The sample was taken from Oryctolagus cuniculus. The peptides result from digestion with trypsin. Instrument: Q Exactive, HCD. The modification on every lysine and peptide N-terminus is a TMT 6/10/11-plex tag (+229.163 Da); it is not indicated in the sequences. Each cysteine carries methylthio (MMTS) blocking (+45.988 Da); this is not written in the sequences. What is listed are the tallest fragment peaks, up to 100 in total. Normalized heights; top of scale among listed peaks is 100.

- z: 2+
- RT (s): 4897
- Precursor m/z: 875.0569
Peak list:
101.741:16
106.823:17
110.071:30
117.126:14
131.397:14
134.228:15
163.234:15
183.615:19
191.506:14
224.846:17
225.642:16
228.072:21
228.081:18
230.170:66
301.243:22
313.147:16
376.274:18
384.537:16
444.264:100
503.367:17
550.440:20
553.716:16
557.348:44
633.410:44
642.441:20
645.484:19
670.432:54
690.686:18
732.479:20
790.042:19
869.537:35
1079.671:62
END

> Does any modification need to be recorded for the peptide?
None to report.

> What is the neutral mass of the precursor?
The expression (m/z − 1.00728) × 2 evaluates to 1748.099 Da.

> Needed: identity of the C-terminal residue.
Lysine (K).

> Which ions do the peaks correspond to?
[(110.071, "Imm-H"), (230.170, "tag ion"), (301.243, "a1"), (376.274, "y1"), (444.264, "b2"), (557.348, "b3"), (633.410, "y4"), (642.441, "a4"), (670.432, "b4"), (732.479, "y5"), (869.537, "y6"), (1079.671, "y8")]

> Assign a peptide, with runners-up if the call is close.
VDLLPLHVGLSK (near certain)